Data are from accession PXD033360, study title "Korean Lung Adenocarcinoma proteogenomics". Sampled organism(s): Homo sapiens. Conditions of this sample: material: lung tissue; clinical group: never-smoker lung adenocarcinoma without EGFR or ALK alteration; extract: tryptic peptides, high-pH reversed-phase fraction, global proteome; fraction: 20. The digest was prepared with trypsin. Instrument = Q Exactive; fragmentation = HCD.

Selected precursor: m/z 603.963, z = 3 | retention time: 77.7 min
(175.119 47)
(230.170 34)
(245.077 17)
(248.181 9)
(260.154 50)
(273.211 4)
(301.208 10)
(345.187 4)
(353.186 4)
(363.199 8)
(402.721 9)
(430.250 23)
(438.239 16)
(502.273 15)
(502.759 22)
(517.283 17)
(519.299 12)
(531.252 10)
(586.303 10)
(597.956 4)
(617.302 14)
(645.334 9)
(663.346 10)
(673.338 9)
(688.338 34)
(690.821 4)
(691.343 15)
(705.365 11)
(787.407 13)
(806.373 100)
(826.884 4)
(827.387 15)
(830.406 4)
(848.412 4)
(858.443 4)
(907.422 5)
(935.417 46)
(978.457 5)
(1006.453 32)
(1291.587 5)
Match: [TMT6plex]-AESSSDEAVADTSRR (99%)
Mods: a TMT 6/10/11-plex tag on the N-terminus | Elemental formula: C68[13C]4H121N22[15N]O31 | Monoisotopic mass: 1808.8703 Da | Intensity explained: 89% | Bonds covered: 10 of 14 | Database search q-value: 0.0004 | Source protein: Laminin subunit alpha-4 (LAMA4, Q16363) | Measured neutral mass: 1808.867 Da | Residues the ladder does not order: A10-D11, T12-R14
Interpreted peaks: 175.119 (y1), 519.299 (y4), 260.154 (y4(2+)), 705.365 (y6), 353.186 (y6(2+)), 402.721 (y7(2+)), 438.239 (y8(2+)), 502.759 (y9(2+)), 690.821 (y13(2+)), 301.208 (b1), 430.250 (b2), 517.283 (b3), 691.343 (b5), 806.373 (b6), 935.417 (b7), 1006.453 (b8), 1291.587 (b11), 502.273 (y4-17), 617.302 (y5-17), 688.338 (y6-17), 787.407 (y7-17), 858.443 (y8-17), 586.303 (b4-18), 673.338 (b5-18), 273.211 (a1), 907.422 (a7), 978.457 (a8), 597.956 (parent-18(3+)), 245.077 (int(DE)), 345.187 (int(TSR)), 230.170 (tag ion)